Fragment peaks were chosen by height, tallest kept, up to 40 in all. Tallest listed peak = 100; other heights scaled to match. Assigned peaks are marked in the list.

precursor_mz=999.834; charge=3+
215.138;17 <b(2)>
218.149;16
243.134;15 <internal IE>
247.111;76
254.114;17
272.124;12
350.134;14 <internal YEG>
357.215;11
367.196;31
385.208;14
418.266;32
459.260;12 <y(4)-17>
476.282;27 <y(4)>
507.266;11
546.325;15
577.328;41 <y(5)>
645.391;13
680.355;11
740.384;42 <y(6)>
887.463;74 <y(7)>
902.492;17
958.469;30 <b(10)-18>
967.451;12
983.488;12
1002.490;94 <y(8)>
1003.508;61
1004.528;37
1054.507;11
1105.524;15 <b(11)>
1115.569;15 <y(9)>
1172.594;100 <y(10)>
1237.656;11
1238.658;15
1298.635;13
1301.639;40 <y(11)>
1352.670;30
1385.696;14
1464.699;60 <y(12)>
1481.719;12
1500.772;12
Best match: TLSSSTQASIEIDSLYEGIDFYTSITR (likely, 75%) / TLSSSTKASIEIDSLYEGIDFYTSITR (long shot, 15%)
More than one sequence is compatible with the scan.
Neutral mass: 2996.480 Da

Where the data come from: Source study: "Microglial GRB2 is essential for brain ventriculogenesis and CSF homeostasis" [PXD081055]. Organism of origin: Mus musculus. The sample: material: whole brain; genotype: microglia-specific Grb2 knockout (Cx3cr1-Cre Grb2 fl/fl); health: hydrocephalus. Digest: trypsin. Fragmentation: HCD; instrument: Q Exactive Plus.